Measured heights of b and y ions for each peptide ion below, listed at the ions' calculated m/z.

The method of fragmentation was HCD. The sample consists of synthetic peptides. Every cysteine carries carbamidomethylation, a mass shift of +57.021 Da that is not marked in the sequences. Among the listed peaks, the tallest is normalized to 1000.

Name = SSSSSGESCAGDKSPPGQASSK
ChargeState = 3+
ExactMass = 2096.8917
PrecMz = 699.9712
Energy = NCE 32
| ProductMz | I | assignment |
| --- | --- | --- |
| 175.071 | 506 | b2 |
| 321.177 | 163 | y3 |
| 386.203 | 224 | y8++ |
| 674.347 | 200 | y7 |
| 695.325 | 146 | y14++ |
| 738.841 | 539 | y15++ |
| 771.400 | 816 | y8 |
| 803.362 | 340 | y16++ |
| 831.873 | 843 | y17++ |
| 858.432 | 214 | y9 |
| 875.389 | 997 | y18++ |
| 918.905 | 766 | y19++ |
| 962.421 | 1000 | y20++ |
| 986.527 | 171 | y10 |
| 1005.937 | 136 | y21++ |

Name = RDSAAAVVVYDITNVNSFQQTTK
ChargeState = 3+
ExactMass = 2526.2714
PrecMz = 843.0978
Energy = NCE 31
| ProductMz | I | assignment |
| --- | --- | --- |
| 147.113 | 345 | y1 |
| 248.160 | 124 | y2 |
| 336.177 | 215 | b7++ |
| 349.208 | 130 | y3 |
| 385.711 | 526 | b8++ |
| 435.246 | 526 | b9++ |
| 477.267 | 121 | y4 |
| 501.242 | 70 | b5 |
| 572.279 | 282 | b6 |
| 574.291 | 114 | b11++ |
| 605.325 | 178 | y5 |
| 671.347 | 935 | b7 |
| 681.357 | 189 | b13++ |
| 752.394 | 205 | y6 |
| 770.416 | 1000 | b8 |
| 787.912 | 186 | b15++ |
| 839.426 | 286 | y7 |
| 869.484 | 842 | b9 |
| 953.469 | 616 | y8 |
| 1032.547 | 166 | b10 |
| 1052.537 | 188 | y9 |
| 1147.574 | 707 | b11 |
| 1166.580 | 240 | y10 |
| 1267.628 | 361 | y11 |

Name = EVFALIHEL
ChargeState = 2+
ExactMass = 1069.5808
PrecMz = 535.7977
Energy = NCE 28
| ProductMz | I | assignment |
| --- | --- | --- |
| 132.102 | 125 | y1 |
| 229.118 | 477 | b2 |
| 261.145 | 28 | y2 |
| 312.689 | 29 | y5++ |
| 376.187 | 79 | b3 |
| 398.203 | 920 | y3 |
| 421.742 | 203 | y7++ |
| 447.224 | 34 | b4 |
| 511.287 | 570 | y4 |
| 560.308 | 38 | b5 |
| 624.372 | 848 | y5 |
| 695.409 | 811 | y6 |
| 842.477 | 1000 | y7 |

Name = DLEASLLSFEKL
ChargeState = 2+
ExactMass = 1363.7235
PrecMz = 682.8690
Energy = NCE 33
| ProductMz | I | assignment |
| --- | --- | --- |
| 132.102 | 37 | y1 |
| 229.118 | 1000 | b2 |
| 260.197 | 418 | y2 |
| 358.161 | 538 | b3 |
| 368.716 | 2 | y6++ |
| 389.239 | 137 | y3 |
| 429.198 | 151 | b4 |
| 504.292 | 4 | y9++ |
| 516.230 | 80 | b5 |
| 536.308 | 165 | y4 |
| 623.340 | 439 | y5 |
| 629.314 | 53 | b6 |
| 736.424 | 254 | y6 |
| 742.398 | 24 | b7 |
| 829.430 | 9 | b8 |
| 849.508 | 119 | y7 |
| 936.540 | 306 | y8 |
| 1007.577 | 320 | y9 |
| 1105.541 | 4 | b10 |
| 1136.620 | 232 | y10 |

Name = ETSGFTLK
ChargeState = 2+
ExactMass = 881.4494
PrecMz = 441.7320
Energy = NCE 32
| ProductMz | I | assignment |
| --- | --- | --- |
| 147.113 | 502 | y1 |
| 231.098 | 35 | b2 |
| 254.660 | 23 | y4++ |
| 260.197 | 381 | y2 |
| 283.171 | 4 | y5++ |
| 326.687 | 67 | y6++ |
| 361.245 | 599 | y3 |
| 377.211 | 6 | y7++ |
| 508.313 | 373 | y4 |
| 565.334 | 716 | y5 |
| 652.366 | 1000 | y6 |
| 753.414 | 101 | y7 |

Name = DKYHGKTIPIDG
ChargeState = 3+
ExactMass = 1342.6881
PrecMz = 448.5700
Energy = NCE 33
| ProductMz | I | assignment |
| --- | --- | --- |
| 191.066 | 1000 | y2 |
| 244.129 | 103 | b2 |
| 272.629 | 51 | b4++ |
| 304.150 | 32 | y3 |
| 365.188 | 31 | b6++ |
| 401.203 | 32 | y4 |
| 407.193 | 96 | b3 |
| 415.711 | 73 | b7++ |
| 472.253 | 396 | b8++ |
| 520.780 | 343 | b9++ |
| 544.251 | 129 | b4 |
| 577.322 | 91 | b10++ |
| 601.273 | 17 | b5 |
| 634.835 | 17 | b11++ |
| 729.368 | 62 | b6 |
| 830.416 | 42 | b7 |
| 943.500 | 128 | b8 |

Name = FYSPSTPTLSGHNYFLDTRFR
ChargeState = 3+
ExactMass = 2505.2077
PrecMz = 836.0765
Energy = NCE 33
| ProductMz | I | assignment |
| --- | --- | --- |
| 175.119 | 269 | y1 |
| 290.172 | 103 | y4++ |
| 311.139 | 173 | b2 |
| 579.336 | 313 | y4 |
| 684.844 | 106 | y10++ |
| 713.355 | 104 | y11++ |
| 756.871 | 167 | y12++ |
| 813.413 | 221 | y13++ |
| 863.937 | 93 | y14++ |
| 912.463 | 1000 | y15++ |
| 962.987 | 137 | y16++ |
| 1006.503 | 230 | y17++ |
| 1055.029 | 671 | y18++ |
| 1081.520 | 95 | b10 |
| 1098.545 | 391 | y19++ |

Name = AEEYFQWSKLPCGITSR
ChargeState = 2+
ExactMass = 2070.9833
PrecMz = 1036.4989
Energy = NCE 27
| ProductMz | I | assignment |
| --- | --- | --- |
| 175.119 | 42 | y1 |
| 201.087 | 71 | b2 |
| 262.151 | 20 | y2 |
| 330.130 | 129 | b3 |
| 363.199 | 62 | y3 |
| 493.193 | 96 | b4 |
| 533.304 | 33 | y5 |
| 640.261 | 64 | b5 |
| 652.843 | 30 | y11++ |
| 693.335 | 31 | y6 |
| 716.872 | 79 | y12++ |
| 768.320 | 88 | b6 |
| 790.388 | 1000 | y7 |
| 871.938 | 113 | y14++ |
| 903.472 | 320 | y8 |
| 936.459 | 132 | y15++ |
| 954.399 | 104 | b7 |
| 1031.567 | 156 | y9 |
| 1041.431 | 60 | b8 |
| 1118.599 | 364 | y10 |
| 1169.526 | 41 | b9 |
| 1282.610 | 274 | b10 |
| 1304.678 | 227 | y11 |
| 1379.663 | 15 | b11 |
| 1432.737 | 93 | y12 |
| 1579.805 | 55 | y13 |
| 1709.799 | 14 | b14 |

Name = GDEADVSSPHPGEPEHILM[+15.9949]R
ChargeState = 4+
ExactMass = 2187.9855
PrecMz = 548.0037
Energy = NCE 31
| ProductMz | I | assignment |
| --- | --- | --- |
| 173.056 | 567 | b2 |
| 175.119 | 277 | y1 |
| 302.098 | 283 | b3 |
| 322.154 | 45 | y2 |
| 343.194 | 195 | y5++ |
| 435.238 | 253 | y3 |
| 444.556 | 174 | y11+++ |
| 456.242 | 188 | y7++ |
| 476.907 | 234 | y12+++ |
| 505.917 | 81 | y13+++ |
| 534.928 | 478 | y14+++ |
| 567.951 | 240 | y15+++ |
| 597.800 | 1000 | y10++ |
| 606.293 | 262 | y16+++ |
| 629.972 | 151 | y17+++ |
| 666.330 | 214 | y11++ |
| 685.381 | 54 | y5 |
| 714.856 | 327 | y12++ |
| 758.372 | 160 | y13++ |
| 801.888 | 553 | y14++ |
| 851.422 | 169 | y15++ |
| 911.477 | 52 | y7 |
| 1194.594 | 182 | y10 |